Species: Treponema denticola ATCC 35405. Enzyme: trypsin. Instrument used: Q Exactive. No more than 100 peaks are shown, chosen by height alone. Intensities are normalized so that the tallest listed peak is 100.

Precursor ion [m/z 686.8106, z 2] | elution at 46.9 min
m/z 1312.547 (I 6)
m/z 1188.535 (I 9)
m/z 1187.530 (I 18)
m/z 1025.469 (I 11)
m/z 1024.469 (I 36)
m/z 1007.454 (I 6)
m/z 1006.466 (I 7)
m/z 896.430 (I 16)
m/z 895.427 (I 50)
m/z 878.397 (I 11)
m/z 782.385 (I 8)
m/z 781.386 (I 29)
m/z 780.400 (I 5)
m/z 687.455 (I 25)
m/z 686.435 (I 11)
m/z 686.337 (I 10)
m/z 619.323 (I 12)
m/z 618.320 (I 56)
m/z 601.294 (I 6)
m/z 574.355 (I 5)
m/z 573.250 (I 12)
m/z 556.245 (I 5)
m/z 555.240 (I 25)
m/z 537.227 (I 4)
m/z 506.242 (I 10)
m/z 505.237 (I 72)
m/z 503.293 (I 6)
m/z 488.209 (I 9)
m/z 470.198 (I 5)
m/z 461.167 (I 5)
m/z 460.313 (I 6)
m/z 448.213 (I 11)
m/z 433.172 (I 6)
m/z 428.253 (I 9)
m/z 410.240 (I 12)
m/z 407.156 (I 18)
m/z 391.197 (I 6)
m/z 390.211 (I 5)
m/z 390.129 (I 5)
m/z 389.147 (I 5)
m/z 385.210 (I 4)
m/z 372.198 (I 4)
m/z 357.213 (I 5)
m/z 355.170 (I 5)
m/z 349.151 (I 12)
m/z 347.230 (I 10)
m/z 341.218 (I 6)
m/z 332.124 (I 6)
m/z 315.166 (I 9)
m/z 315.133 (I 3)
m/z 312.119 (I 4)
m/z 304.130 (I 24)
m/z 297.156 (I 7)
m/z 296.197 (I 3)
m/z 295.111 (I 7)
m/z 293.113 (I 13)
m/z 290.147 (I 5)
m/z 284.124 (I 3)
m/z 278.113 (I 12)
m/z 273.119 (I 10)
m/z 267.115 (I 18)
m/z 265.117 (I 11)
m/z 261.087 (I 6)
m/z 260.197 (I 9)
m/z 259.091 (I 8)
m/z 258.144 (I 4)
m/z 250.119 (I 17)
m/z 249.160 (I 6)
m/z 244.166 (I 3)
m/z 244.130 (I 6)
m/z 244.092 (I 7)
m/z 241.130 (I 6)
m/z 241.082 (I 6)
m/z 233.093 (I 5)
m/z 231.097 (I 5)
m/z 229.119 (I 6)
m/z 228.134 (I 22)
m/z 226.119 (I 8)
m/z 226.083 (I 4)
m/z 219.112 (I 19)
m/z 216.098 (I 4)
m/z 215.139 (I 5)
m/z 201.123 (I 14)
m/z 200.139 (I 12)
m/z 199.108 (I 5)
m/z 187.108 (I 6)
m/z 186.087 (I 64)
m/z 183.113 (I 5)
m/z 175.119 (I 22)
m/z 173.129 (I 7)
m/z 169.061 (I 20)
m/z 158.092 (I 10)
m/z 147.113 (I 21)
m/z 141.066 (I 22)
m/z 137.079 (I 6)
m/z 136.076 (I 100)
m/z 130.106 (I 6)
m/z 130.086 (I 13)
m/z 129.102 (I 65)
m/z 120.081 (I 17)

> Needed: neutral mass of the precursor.
1371.607 Da, from (m/z − 1.00728) × 2.

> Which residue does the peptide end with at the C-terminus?
D = aspartate.

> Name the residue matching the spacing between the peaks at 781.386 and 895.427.
Gap of 114.041 observed, consistent with residue mass 114.043 for asparagine (N).

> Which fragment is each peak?
ion	m/z
y2 +RD	290.147
y3 +T	391.197
y4 +G	448.213
y5 +G	505.237
y6 +L	618.320
y7 +Y	781.386
y8 +N	895.427
y9 +E	1024.469
y10 +Y	1187.530
b2 +AN	186.087
b3 +Y	349.151
y2-NH3	273.119
y5-NH3	488.209
y6-NH3	601.294
y8-NH3	878.397
y9-H2O	1006.466
y9-NH3	1007.454
b2-NH3	169.061
b3-NH3	332.124
b4-NH3	461.167
a2	158.092
int GGT	216.098
int EN-H2O	226.083
int LGG	228.134
int EN	244.092
int NY-CO	250.119
int YE-CO	265.117
int NY	278.113
int YE	293.113
int GGTR	372.198
int NYE-H2O	389.147
int NYE	407.156
imm Y	136.076
imm Y iso1	137.079
y5 iso1	506.242
y6 iso1	619.323
y7 iso1	782.385
y8 iso1	896.430
y9 iso1	1025.469
y10 iso1	1188.535

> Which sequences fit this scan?
ANYENYLGGTRD (prob. 99%)

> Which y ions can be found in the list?
y2, y3, y4, y5, y6, y7, y8, y9 and y10.

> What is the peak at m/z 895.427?
That's y8 at m/z 895.427, in other words the last 8 residues (NYLGGTRD), charge 1+.